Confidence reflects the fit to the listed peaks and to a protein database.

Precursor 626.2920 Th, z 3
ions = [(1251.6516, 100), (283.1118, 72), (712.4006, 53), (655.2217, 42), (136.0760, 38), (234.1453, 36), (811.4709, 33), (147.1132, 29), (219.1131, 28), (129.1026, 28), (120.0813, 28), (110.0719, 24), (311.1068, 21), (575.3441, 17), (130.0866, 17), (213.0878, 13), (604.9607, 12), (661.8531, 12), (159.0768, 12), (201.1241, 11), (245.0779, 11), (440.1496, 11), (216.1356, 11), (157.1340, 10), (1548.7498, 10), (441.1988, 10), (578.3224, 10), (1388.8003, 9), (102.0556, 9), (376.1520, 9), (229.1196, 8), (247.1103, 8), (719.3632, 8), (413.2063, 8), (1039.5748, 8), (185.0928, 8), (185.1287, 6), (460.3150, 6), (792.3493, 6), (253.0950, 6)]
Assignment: M(ox)YEDAPDDIVHDLLSK
Confidence: 99%
Calculated monoisotopic mass: 1875.8560 Da; Intensity explained: 80%; Bond coverage: 11 of 15; Source protein: Uncharacterized zinc protease YmxG (ymxG, Q04805); Protein's organism: Bacillus subtilis; Order not shown by the fragments: M1-Y2, P6-D7, D8-I9
Assigned peaks: 147.1132: y1+, 234.1453: y2+, 460.3150: y4+, 575.3441: y5+, 712.4006: y6+, 811.4709: y7+, 1039.5748: y9+, 1251.6516: y11+, 661.8531: y12++, 719.3632: y13++, 311.1068: b2+, 440.1496: b3+, 129.1026: y1-H2O+, 130.0866: y1-NH3+, 216.1356: y2-H2O+, 1548.7498: y14-H2O+, 247.1103: b2-CH4SO+, 376.1520: b3-CH4SO+, 283.1118: a2+, 604.9607: prec-CH4SO+++, 185.0928: int PD-CO, 201.1241: int LS, 213.0878: int PD, 229.1196: int DI, 245.0779: int ED, 253.0950: int HD, 441.1988: int PDDI, 102.0556: immonium E, 110.0719: immonium H, 136.0760: immonium Y

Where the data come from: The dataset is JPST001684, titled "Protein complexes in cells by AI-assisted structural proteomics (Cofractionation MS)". Species: Bacillus subtilis subsp. subtilis str. 168. Experimental condition: strain: 168. For digestion, trypsin was used. The instrument in this experiment was Q Exactive.